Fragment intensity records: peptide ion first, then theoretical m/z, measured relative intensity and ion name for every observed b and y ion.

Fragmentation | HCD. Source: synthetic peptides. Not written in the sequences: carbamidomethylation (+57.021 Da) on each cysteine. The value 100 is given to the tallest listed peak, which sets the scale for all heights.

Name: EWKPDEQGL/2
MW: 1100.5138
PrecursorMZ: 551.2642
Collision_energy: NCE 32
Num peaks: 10
132.1019 100 y1
189.1234 95 y2
316.1292 12 b2
317.1819 8 y3
486.7429 9 y8^2+
658.3043 33 y6
785.3464 17 b6
786.3992 63 y7
913.4050 13 b7
970.4265 7 b8

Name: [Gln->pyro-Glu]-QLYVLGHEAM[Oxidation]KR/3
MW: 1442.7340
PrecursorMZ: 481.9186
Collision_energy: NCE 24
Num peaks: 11
225.1234 2 b2
388.1867 18 b3
394.1976 6 y6^2+
422.7083 48 y7^2+
479.2504 100 y8^2+
487.2551 14 b4
521.2864 1 y4
528.7845 43 y9^2+
600.3392 1 b5
610.3162 22 y10^2+
650.3290 2 y5

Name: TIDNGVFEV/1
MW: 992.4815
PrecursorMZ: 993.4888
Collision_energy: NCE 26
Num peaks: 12
215.1390 13 b2
247.1288 6 y2
330.1660 11 b3
394.1973 38 y3
444.2089 18 b4
501.2303 64 b5
550.2871 10 y5
600.2988 100 b6
664.3301 18 y6
747.3672 37 b7
779.3570 19 y7
876.4098 44 b8

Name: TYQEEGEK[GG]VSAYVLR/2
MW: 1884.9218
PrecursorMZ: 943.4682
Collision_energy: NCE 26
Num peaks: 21
175.1190 19 y1
265.1183 15 b2
288.2030 24 y2
387.2714 23 y3
393.1768 23 b3
522.2195 24 b4
550.3348 27 y4
621.3719 17 y5
651.2620 24 b5
708.4039 86 y6
747.3834 12 y12^2+
807.4723 50 y7
811.4127 70 y13^2+
837.3261 19 b7
892.9443 21 y14^2+
1049.6102 49 y8
1079.4640 18 b8
1178.5323 45 b9
1235.6743 100 y10
1364.7168 47 y11
1493.7594 36 y12